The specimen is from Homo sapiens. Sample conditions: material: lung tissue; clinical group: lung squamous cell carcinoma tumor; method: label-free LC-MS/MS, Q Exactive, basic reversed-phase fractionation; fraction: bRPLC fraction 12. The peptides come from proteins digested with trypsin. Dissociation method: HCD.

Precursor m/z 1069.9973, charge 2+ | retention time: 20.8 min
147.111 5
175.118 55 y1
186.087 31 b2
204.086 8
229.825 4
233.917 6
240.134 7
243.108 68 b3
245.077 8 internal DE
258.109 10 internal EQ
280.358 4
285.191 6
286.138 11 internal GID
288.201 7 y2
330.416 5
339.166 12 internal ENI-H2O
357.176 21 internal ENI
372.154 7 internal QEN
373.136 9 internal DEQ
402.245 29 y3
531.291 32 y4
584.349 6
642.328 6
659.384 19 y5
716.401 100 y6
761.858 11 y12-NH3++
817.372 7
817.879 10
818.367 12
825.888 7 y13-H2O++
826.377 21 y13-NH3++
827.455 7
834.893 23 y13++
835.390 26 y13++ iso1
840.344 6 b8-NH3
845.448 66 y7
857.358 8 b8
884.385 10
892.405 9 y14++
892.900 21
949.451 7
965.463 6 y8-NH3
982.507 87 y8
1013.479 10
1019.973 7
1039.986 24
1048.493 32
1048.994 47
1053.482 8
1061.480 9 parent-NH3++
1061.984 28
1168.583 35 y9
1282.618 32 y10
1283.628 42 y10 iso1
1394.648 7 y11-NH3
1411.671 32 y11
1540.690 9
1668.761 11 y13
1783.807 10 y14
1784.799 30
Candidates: {"(+43.01)-AAGIDEQENWHEGKENIR": "99%"}
Elemental formula: C89H135N29O33
Error: +1.1 ppm
Intensity explained: 73%
Bond coverage: 15 of 17
Source protein: Cytosol aminopeptidase (LAP3, P28838)
Residues: 105-122
Measured neutral mass: 2137.980 Da
Order not shown by the fragments: A1-A2, E6-Q7